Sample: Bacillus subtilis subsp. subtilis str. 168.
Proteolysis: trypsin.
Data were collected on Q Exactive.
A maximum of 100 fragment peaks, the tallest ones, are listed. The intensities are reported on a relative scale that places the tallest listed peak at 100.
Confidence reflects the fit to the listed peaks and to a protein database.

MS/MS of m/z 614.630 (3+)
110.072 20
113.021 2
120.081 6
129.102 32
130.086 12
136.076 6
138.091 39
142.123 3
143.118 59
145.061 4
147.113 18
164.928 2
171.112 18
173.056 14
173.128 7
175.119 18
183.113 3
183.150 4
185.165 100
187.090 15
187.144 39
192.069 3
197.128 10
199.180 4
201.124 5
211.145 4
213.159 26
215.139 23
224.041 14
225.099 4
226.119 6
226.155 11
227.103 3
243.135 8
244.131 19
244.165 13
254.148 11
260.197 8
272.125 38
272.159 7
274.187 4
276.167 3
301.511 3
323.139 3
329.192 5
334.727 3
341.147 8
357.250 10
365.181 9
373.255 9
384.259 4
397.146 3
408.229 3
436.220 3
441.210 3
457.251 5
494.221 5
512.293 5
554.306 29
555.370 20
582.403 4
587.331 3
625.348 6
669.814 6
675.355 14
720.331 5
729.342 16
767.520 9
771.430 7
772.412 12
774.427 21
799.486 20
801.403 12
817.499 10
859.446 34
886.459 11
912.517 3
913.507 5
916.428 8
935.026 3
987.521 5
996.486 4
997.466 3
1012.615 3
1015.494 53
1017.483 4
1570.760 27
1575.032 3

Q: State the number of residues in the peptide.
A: Peptide length = 19 residues.

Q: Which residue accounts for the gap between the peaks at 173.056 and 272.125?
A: The residue mass of valine (V) is 99.068, which matches the gap of 99.069.

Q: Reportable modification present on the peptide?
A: No reportable modification.

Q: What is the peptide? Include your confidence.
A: DGVLTESGSHSFAPGAGPR 99%

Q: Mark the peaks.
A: 175.119 = y1, 329.192 = y3, 457.251 = y5, 554.306 = y6, 625.348 = y7, 772.412 = y8, 859.446 = y9, 729.342 = y15++, 1570.760 = y16, 173.056 = b2, 272.125 = b3, 669.814 = y14-H2O++, 720.331 = y15-H2O++, 145.061 = a2, 244.131 = a3, 226.119 = int(APG), 110.072 = H immonium, 120.081 = F immonium

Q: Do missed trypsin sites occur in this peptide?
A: No missed cleavages.

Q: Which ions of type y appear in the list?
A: y1, y3, y5, y6, y7, y8, y9, y15 and y16.

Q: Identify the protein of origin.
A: 6-phosphogluconolactonase (pgl, O34499), residues 177 to 195.